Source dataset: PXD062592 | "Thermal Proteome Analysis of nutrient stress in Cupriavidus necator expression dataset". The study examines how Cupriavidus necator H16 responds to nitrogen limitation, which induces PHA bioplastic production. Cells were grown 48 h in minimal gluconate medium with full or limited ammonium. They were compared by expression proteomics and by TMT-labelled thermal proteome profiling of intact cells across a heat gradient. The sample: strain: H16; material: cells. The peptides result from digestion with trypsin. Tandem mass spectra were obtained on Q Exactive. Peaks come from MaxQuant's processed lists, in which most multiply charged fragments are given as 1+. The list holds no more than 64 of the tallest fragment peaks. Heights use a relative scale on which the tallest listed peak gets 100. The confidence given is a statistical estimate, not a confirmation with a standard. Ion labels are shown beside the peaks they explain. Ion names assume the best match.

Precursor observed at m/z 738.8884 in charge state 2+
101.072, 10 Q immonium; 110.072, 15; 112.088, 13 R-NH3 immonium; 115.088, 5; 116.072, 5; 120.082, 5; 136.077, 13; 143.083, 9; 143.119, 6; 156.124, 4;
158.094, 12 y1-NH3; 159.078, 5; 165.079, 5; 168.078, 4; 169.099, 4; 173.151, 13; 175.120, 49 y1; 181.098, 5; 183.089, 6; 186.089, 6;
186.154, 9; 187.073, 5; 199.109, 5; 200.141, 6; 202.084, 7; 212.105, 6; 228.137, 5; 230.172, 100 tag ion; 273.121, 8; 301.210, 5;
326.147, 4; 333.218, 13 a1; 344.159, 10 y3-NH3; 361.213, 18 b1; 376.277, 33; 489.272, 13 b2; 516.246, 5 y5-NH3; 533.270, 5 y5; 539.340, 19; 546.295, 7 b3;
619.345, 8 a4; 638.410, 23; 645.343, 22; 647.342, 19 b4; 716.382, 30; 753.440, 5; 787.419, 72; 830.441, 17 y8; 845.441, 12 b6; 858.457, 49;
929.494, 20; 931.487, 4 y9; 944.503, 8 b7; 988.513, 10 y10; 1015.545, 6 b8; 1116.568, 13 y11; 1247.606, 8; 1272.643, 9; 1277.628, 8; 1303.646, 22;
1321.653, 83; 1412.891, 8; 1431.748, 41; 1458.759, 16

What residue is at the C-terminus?
Arginine, written R.

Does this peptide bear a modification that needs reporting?
Yes. To be listed: a TMT 6/10/11-plex tag on the N-terminus.

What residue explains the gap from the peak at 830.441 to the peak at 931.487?
The residue mass of threonine (T) is 101.048, which matches the gap of 101.046.

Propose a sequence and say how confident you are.
[TMT6plex]-MQGTPTVATGER, probability 99%

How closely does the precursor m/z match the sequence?
Error in ppm: +1.2 (calculated m/z 738.8875).